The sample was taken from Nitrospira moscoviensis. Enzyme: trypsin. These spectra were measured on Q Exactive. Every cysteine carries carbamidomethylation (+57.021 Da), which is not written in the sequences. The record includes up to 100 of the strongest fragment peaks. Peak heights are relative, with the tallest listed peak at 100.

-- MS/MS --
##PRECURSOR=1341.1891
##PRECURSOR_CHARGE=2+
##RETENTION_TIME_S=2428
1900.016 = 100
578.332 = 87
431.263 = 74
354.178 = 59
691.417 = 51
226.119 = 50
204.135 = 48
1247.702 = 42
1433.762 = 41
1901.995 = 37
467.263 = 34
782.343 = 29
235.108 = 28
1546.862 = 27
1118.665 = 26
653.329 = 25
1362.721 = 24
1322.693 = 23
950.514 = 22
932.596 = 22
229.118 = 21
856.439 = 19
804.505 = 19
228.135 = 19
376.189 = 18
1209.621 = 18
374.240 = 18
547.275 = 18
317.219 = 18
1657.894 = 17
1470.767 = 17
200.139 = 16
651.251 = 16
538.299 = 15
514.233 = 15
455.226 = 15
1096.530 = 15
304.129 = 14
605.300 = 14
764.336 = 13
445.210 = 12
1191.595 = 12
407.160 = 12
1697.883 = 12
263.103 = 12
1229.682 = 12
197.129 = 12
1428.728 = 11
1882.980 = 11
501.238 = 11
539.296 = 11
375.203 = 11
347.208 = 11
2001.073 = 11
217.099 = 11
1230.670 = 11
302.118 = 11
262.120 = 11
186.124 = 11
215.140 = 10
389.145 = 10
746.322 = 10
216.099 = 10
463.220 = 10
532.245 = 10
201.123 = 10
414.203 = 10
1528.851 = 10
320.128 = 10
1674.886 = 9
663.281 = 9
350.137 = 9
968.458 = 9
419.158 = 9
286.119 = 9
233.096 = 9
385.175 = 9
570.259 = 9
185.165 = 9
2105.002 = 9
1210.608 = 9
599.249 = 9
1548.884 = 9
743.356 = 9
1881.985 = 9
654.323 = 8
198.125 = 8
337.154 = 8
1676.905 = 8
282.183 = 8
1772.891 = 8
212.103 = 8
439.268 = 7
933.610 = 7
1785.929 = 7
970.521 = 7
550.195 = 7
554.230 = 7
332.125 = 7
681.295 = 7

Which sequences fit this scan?
LDFSSMTPQQLADEGEKIIFGGIGK
Chance of being right: 99%

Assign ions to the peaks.
186.124 = y2-18; 198.125 = internal PQ-28; 201.123 = a2; 204.135 = y2; 217.099 = internal FS-18; 226.119 = internal PQ; 228.135 = internal GGI; 229.118 = b2; 233.096 = internal MT; 235.108 = internal FS; 262.120 = internal FGG; 263.103 = internal DF; 302.118 = internal SMT-18; 317.219 = y3; 320.128 = internal SMT; 332.125 = internal DFS-18; 350.137 = internal DFS; 354.178 = internal PQQ; 374.240 = y4; 375.203 = internal IFGG; 376.189 = b3; 407.160 = internal SSMT; 431.263 = y5; 445.210 = b4-18; 455.226 = internal TPQQ; 463.220 = b4; 467.263 = internal PQQL; 532.245 = b5-18; 538.299 = internal PQQLA; 578.332 = y6; 653.329 = internal PQQLAD; 663.281 = b6-18; 681.295 = b6; 691.417 = y7; 764.336 = b7-18; 782.343 = b7; 804.505 = y8; 932.596 = y9; 950.514 = y18^2; 1118.665 = y11; 1229.682 = y12-18; 1230.670 = y12-17; 1247.702 = y12; 1362.721 = y13; 1433.762 = y14; 1528.851 = y15-18; 1546.862 = y15; 1657.894 = y16-17; 1785.929 = y17-17; 1882.980 = y18-17; 1900.016 = y18; 2001.073 = y19